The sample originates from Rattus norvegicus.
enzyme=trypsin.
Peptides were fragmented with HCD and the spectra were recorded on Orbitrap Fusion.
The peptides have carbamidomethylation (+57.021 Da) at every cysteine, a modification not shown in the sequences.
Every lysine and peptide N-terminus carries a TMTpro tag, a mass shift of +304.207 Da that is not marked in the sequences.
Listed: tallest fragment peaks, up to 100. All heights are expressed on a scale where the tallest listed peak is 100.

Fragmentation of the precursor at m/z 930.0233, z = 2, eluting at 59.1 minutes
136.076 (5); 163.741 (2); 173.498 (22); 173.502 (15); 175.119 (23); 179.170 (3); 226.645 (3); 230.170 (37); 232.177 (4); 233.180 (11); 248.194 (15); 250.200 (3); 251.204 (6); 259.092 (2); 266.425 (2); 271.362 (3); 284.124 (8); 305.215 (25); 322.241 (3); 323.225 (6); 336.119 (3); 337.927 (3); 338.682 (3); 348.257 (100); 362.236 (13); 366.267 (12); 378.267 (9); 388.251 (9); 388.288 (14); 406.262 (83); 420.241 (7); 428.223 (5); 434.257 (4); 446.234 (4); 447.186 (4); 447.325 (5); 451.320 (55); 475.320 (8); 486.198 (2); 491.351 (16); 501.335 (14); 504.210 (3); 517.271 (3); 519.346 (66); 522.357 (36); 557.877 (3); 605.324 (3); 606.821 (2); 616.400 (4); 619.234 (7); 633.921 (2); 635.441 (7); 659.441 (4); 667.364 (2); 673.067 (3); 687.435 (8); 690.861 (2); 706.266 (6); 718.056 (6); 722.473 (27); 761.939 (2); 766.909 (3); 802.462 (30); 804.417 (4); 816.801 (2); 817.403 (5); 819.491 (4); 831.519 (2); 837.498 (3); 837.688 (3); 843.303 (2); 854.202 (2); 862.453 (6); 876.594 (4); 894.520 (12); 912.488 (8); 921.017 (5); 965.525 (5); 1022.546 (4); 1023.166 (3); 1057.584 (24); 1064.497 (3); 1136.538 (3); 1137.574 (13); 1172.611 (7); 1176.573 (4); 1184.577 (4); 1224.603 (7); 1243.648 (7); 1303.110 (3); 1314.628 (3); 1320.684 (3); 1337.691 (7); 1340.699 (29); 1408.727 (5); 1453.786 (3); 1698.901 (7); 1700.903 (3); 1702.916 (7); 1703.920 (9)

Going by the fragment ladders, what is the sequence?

Taking the precursor at m/z 930.0233 with its charge of 2+, we get a neutral mass of 1858.032 Da.

Starting from water plus a proton (19.018), the y series reads from the C-terminus:
y1 451.320: +432.302 = K(+304.21)
y2 522.357: +71.037 = A
y3 635.441: +113.084 = L/I
y4 722.473: +87.032 = S
y5 837.498: +115.025 = D
y6 894.520: +57.022 = G
y7 1057.584: +163.064 = Y
y8 1172.611: +115.027 = D
y9 1243.648: +71.037 = A
y10 1340.699: +97.051 = P
y11 1453.786: +113.087 = L/I
From the last y ion to the intact peptide (MH+): 405.25 = T with the terminal +304.21

The b ladder begins at 1.007 (a proton) and is read from the N-terminus:
b1 406.262: +405.255 = T with the terminal +304.21
b2 519.346: +113.084 = L/I
b3 616.400: +97.054 = P
b4 687.435: +71.035 = A
b5 802.462: +115.027 = D
b6 965.525: +163.063 = Y
b7 1022.546: +57.021 = G
b8 1137.574: +115.028 = D
b9 1224.603: +87.029 = S
b10 1337.691: +113.088 = L/I
b11 1408.727: +71.036 = A
Beyond the last b ion, up to the whole peptide (MH+, less water): 432.30 = K(+304.21)

Spectrum assigned to TLPADYGDSLAK (calc. 1858.033 Da). The steps do not tell L from I, so the letters chosen there are not shown by the ladders.

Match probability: 99%
Ions assigned:
  406.262 b1
  519.346 b2
  451.320 y1
  522.357 y2
  802.462 b5
  1340.699 y10
  722.473 y4
  305.215 intact tag
  1057.584 y7
  491.351 a2
  501.335 b2-H2O
  1137.574 b8
  894.520 y6
  378.267 a1
  284.124 internal-PAD
  687.435 b4
  1172.611 y8
  635.441 y3
  1337.691 b10
  1224.603 b9
  619.234 internal-PADYGD
  1243.648 y9
  136.076 imm Y
  921.017 precursor-H2O^2
  1408.727 b11
  965.525 b6
  1022.546 b7
  447.186 internal-PADY
  616.400 b3
  659.441 a4
  819.491 y5-H2O
  1453.786 y11
  504.210 internal-PADYG
  336.119 internal-DYG
  837.498 y5